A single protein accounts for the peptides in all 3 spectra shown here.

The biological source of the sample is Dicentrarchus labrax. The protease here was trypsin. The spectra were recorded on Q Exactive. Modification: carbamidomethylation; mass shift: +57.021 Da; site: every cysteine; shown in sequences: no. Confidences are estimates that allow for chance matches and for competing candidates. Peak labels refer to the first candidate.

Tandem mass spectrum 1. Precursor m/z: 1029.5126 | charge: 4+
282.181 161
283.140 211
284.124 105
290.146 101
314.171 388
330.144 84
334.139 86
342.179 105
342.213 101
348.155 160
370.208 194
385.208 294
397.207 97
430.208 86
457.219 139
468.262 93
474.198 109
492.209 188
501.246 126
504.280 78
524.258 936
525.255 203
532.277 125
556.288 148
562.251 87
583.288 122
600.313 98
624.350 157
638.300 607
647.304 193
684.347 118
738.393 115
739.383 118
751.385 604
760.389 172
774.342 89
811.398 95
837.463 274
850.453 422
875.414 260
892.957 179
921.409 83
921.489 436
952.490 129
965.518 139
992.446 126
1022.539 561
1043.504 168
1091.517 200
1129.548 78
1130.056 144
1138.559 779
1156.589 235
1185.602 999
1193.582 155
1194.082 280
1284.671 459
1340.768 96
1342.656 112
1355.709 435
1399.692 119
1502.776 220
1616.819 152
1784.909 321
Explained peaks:
y2 +DR: 290.146
y4 +PH: 524.258
y5 +N: 638.300
y6 +L: 751.385
y7 +V: 850.453
y8 +A: 921.489
y9 +T: 1022.539
y10 +Y: 1185.602
y11 +V: 1284.671
y12 +A: 1355.709
y13 +F: 1502.776
y14 +N: 1616.819
y16 +PA: 1784.909
y16²⁺: 892.957
y21²⁺: 1138.559
b3 +ALE: 314.171
b4 +A: 385.208
b5 +F: 532.277
b6 +D: 647.304
b7 +L: 760.389
b8 +D: 875.414
b10 +PA: 1043.504
b11 +L: 1156.589
b13 +WG: 1399.692
y21-H2O²⁺: 1129.548
y21-NH3²⁺: 1130.056
y22-H2O²⁺: 1193.582
y22-NH3²⁺: 1194.082
a5: 504.280
PAL internal: 282.181
PAN internal: 283.140
DPA internal: 284.124
EAF-H2O internal: 330.144
AFD internal: 334.139
NVQ internal: 342.179
EAF internal: 348.155
GVNV internal: 370.208
LDPA internal: 397.207
PANF internal: 430.208
WGVN internal: 457.219
PALW internal: 468.262
PYSGS internal: 492.209
PANFA internal: 501.246
PANFAV internal: 600.313
PALWGV internal: 624.350
Call: ALEAFDLDPALWGVNVQPYSGSPANFAVYTAVLNPHDR
How sure: very strong

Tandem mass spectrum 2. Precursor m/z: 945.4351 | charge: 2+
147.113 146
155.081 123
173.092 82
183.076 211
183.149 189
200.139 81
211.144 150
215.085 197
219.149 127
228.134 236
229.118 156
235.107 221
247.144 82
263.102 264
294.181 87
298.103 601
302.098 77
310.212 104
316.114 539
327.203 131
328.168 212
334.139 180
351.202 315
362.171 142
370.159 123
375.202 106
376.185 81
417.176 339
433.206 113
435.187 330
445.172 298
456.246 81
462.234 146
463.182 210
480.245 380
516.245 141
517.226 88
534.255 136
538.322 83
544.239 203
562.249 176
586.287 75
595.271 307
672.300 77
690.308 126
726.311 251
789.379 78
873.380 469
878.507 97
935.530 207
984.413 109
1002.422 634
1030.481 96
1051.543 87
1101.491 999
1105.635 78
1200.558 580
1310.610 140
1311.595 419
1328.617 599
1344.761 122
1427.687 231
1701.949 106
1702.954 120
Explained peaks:
y1 +K: 147.113
y2 +F: 294.181
y3 +G: 351.202
y4 +E: 480.245
y5 +D: 595.271
y6 +M: 726.311
y7 +F: 873.380
y8 +E: 1002.422
y9 +V: 1101.491
y10 +V: 1200.558
y11 +Q: 1328.617
y12 +V: 1427.687
b3 +EAD: 316.114
b4 +F: 463.182
b5 +V: 562.249
b6 +Q: 690.308
b7 +V: 789.379
y4-H2O: 462.234
y8-H2O: 984.413
y11-H2O: 1310.610
y11-NH3: 1311.595
b2-H2O: 183.076
b3-H2O: 298.103
b4-H2O: 445.172
b5-H2O: 544.239
b6-H2O: 672.300
a2: 173.092
a4: 435.187
a5: 534.255
VQ-CO internal: 200.139
FV-CO internal: 219.149
VQ internal: 228.134
VE internal: 229.118
DF-CO internal: 235.107
FV internal: 247.144
DF internal: 263.102
DEG internal: 302.098
VQV internal: 327.203
ADF internal: 334.139
DFV internal: 362.171
FVQ internal: 375.202
VEF internal: 376.185
ADFV internal: 433.206
QVVE internal: 456.246
Call: EADFVQVVEFMDEGFK
How sure: very strong

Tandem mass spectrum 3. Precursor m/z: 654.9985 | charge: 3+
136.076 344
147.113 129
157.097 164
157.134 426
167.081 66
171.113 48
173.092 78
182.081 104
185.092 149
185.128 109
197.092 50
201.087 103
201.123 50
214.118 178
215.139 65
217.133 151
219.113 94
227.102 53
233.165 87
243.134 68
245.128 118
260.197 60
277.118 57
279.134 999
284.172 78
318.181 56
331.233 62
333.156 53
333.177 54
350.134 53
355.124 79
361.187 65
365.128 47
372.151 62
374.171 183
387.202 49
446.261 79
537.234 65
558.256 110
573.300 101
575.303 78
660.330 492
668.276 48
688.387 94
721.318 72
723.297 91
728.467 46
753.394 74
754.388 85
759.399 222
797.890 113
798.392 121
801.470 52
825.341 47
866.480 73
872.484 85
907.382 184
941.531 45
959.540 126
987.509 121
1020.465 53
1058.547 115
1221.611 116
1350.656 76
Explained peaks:
y1 +K: 147.113
y2 +H: 284.172
y5 +STT: 573.300
y6 +S: 660.330
y7 +V: 759.399
y8 +L: 872.484
y9 +D: 987.509
y10 +A: 1058.547
y11 +Y: 1221.611
y12 +E: 1350.656
y14²⁺ +PF: 797.890
b2 +AI: 185.128
a2: 157.134
YAD internal: 350.134
PFE internal: 374.171
PFEY internal: 537.234
PSPFE internal: 558.256
PSPFEY internal: 721.318
PFEYAD internal: 723.297
Y immonium: 136.076
y14²⁺ M+1: 798.392
Call: AIPSPFEYADLVSSTTHK
How sure: very strong

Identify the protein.
Serine hydroxymethyltransferase (SHMT2, E6ZF77).

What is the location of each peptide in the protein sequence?
ALEAFDLDPALWGVNVQPYSGSPANFAVYTAVLNPHDR (133-170), AIPSPFEYADLVSSTTHK (273-290), EADFVQVVEFMDEGFK (447-462).

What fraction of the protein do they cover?
72 of 513 amino acid residues (14%).